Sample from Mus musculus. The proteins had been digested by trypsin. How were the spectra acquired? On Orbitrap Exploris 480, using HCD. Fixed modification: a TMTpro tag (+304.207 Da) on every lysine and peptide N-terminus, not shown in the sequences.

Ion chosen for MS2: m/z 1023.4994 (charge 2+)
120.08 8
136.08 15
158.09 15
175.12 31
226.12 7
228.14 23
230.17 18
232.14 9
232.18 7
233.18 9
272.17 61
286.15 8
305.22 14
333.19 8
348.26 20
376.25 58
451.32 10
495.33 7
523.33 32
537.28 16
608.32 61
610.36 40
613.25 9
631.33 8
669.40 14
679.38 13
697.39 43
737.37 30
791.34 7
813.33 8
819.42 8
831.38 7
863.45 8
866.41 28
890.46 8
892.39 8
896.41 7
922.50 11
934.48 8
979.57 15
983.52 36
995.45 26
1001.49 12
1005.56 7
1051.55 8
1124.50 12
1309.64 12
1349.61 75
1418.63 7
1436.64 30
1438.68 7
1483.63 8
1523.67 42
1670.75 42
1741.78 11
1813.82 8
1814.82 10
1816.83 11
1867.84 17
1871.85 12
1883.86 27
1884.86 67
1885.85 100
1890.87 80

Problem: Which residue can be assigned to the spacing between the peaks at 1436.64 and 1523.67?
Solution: The distance between the peaks is 87.03, which fits the residue mass of serine (S), 87.03.

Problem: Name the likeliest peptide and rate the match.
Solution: AFSSPQEEEEAGFTGR (confidence 0.99)

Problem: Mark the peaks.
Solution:
  1349.61 y12
  608.32 y6
  376.25 b1
  697.39 b4
  1670.75 y15
  1523.67 y14
  610.36 b3
  523.33 b2
  175.12 y1
  737.37 y7
  1436.64 y13
  866.41 y8
  995.45 y9
  348.26 a1
  537.28 y5
  158.09 y1-NH3
  305.22 intact tag
  669.40 a4
  679.38 b4-H2O
  1309.64 b9
  1124.50 y10
  922.50 b6
  232.14 y2
  613.25 int. PQEEE
  120.08 imm. F
  1051.55 b7
  333.19 y3
  226.12 int. PQ
  1438.68 b10
  1418.63 y13-H2O
  495.33 a2

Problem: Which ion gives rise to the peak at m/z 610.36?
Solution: At m/z 610.36: b3, corresponding to the first 3 residues (AFS), charge 1+.

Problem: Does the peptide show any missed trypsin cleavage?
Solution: Count: 0.

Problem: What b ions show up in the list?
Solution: b1, b2, b3, b4, b6, b7, b9 and b10.

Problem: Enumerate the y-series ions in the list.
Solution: y1, y2, y3, y5, y6, y7, y8, y9, y10, y12, y13, y14 and y15.